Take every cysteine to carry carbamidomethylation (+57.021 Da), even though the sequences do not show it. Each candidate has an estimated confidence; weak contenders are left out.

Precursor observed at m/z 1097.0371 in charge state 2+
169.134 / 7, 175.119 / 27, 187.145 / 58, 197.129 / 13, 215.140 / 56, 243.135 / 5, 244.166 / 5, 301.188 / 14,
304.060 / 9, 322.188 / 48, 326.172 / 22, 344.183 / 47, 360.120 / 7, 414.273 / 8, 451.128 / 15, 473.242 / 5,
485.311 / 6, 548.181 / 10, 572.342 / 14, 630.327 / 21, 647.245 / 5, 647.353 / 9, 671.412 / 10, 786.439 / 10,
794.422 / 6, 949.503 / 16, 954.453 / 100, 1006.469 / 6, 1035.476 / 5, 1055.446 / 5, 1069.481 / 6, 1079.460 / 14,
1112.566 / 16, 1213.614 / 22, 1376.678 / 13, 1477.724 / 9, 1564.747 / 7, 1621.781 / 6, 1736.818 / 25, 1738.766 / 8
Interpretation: TIEIN[+0.9840]GSTYTYYDVSALGPK (very high)
PTMs: deamidation on N5
Elemental formula: C99H149N21O35
Theoretical neutral mass: 2192.0525 Da
Mass error: +3.3 ppm
Intensity explained: 55%
Organism: Bombyx mori
Order not shown by the fragments: T1-I2, P19-K20
Peak identities: 244.166 -> y2+, 301.188 -> y3+, 414.273 -> y4+, 485.311 -> y5+, 572.342 -> y6+, 671.412 -> y7+, 786.439 -> y8+, 949.503 -> y9+, 1112.566 -> y10+, 1213.614 -> y11+, 1376.678 -> y12+, 1477.724 -> y13+, 1564.747 -> y14+, 1621.781 -> y15+, 1736.818 -> y16+, 215.140 -> b2+, 344.183 -> b3+, 197.129 -> b2-H2O+, 326.172 -> b3-H2O+, 187.145 -> a2+, 243.135 -> int. IE

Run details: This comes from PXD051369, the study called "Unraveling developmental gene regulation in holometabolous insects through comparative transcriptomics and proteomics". The sample comes from Bombyx mori. Conditions of this sample: material: whole animal; time: pupa, day 3 post-pupation; stage: pupa. The proteins underwent trypsin digestion. Data were collected with HCD fragmentation on Orbitrap Exploris 480.